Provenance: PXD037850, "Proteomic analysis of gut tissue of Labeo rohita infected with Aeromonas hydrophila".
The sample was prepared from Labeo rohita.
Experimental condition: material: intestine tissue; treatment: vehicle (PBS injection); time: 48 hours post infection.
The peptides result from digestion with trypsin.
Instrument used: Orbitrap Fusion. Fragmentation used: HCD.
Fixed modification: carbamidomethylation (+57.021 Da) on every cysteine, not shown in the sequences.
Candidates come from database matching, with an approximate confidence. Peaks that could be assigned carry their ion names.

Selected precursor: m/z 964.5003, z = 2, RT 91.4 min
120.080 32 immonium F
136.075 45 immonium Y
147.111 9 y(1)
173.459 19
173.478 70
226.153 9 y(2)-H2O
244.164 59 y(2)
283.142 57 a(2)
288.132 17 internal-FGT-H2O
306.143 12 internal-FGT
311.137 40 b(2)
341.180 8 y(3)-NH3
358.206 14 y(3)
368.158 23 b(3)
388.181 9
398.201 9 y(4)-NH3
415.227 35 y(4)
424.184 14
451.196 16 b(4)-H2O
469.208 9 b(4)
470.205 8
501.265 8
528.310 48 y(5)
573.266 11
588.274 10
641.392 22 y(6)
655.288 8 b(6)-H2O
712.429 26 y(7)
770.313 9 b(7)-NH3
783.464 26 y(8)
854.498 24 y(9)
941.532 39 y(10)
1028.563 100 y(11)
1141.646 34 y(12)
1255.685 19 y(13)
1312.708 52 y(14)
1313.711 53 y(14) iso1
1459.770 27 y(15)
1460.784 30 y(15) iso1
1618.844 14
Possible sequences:
* YFGTFGNLSSAAAILGNPK - 99%
Modifications: none; Elemental formula: C89H134N22O26; Calculated monoisotopic mass: 1926.9840 Da; Precursor error: +1.1 ppm; Matched intensity: 85%; Cleavages seen: 17 of 18; Species: Labeo rohita; Residues the ladder does not order: Y1-F2